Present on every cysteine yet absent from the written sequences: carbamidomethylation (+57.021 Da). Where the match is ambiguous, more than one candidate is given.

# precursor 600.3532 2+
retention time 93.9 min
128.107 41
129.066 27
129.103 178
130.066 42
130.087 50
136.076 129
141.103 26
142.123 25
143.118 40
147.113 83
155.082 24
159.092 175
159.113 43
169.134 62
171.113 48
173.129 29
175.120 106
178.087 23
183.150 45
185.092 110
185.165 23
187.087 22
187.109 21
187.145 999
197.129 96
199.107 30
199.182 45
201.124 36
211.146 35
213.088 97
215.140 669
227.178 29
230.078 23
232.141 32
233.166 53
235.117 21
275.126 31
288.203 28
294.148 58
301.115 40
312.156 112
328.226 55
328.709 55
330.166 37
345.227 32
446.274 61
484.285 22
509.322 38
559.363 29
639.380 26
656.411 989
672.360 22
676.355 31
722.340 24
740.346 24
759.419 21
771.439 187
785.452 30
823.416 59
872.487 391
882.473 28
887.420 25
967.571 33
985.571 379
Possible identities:
  TLLTDPITLGR - 99%
Molecular formula: C53H94N14O17
Calculated mass: 1198.6921 Da
Explained intensity: 74%
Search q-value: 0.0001
From protein: Tyrosine-protein kinase-like otk (A0A8R2RAV1)
Location: 343-353
Observed mass: 1198.692 Da
Residues the ladder does not order: T1-L2
Marked peaks: internal LG-CO at 143.12, internal LG at 171.11, y1 at 175.12, internal PI-CO at 183.15, internal DP-CO at 185.09, a2 at 187.15, b2-H2O at 197.13, internal LL-CO at 199.18, internal PI at 211.15, internal DP at 213.09, b2 at 215.14, internal LL at 227.18, y2 at 232.14, internal LTD-H2O at 312.16, b3 at 328.23, y6^2+ at 328.71, internal LTD at 330.17, y3 at 345.23, y4 at 446.27, y9-H2O^2+ at 484.29, y5 at 559.36, y6-NH3 at 639.38, y6 at 656.41, y7 at 771.44, y8 at 872.49, y9 at 985.57

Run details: The biological source of the sample is Bombyx mori. Conditions of this sample: material: whole animal; time: pupa, day 3 post-pupation; stage: pupa. The peptides come from proteins digested with trypsin. Note that the data were acquired on Orbitrap Exploris 480 with HCD fragmentation.